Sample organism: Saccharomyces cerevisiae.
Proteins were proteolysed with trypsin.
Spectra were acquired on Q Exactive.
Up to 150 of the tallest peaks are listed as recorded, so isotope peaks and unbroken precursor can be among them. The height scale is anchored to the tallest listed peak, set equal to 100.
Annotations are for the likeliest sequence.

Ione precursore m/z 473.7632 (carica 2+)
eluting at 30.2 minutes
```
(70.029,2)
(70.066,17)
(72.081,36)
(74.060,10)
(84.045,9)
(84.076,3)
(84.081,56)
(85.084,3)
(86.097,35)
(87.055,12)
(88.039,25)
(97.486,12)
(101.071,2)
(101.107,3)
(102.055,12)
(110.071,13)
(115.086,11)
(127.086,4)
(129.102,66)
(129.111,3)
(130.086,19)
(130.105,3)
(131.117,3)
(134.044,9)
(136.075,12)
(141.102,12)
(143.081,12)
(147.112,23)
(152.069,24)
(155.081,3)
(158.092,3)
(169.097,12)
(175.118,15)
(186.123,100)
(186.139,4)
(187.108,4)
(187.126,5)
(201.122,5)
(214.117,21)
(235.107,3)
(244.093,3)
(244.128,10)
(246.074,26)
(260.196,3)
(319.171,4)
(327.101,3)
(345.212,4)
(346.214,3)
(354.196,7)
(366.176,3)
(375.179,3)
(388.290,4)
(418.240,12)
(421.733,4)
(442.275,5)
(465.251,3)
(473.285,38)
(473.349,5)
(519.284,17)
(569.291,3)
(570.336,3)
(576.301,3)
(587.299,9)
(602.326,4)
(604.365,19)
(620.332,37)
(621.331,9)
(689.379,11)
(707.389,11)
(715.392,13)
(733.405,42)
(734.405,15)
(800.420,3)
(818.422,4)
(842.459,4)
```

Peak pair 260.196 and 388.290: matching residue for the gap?
Between the peaks lies a gap of 128.094, matching lysine (K), for which the residue mass is 128.095.

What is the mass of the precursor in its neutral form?
945.512 Da, which is the difference m/z − 1.00728 multiplied by 2.

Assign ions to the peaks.
72.081 -> imm V, 74.060 -> imm T, 84.045 -> imm E-H2O, 84.081 -> imm K-NH3, 85.084 -> imm K-NH3 isotope, 86.097 -> imm L/I, 87.055 -> a1+, 88.039 -> imm D, 101.107 -> imm K, 102.055 -> imm E, 129.102 -> y1-H2O+, 130.086 -> y1-NH3+, 130.105 -> y1-H2O+ isotope, 147.112 -> y1+, 186.123 -> a2+, 187.126 -> a2+ isotope, 214.117 -> b2+, 260.196 -> y2+, 388.290 -> y3+, 465.251 -> precursor-NH3++, 604.365 -> y5+, 715.392 -> y6-H2O+, 733.405 -> y6+, 734.405 -> y6+ isotope, 800.420 -> b7+

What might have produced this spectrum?
NVETDKLK
Conf.: good

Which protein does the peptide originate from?
Glutathione reductase (GLR1, P41921), residues 267 to 274.

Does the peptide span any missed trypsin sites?
After K6; 1 in total.

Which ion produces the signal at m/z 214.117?
You are looking at b2+ at m/z 214.117, which corresponds to the first 2 residues (NV), charge 1+.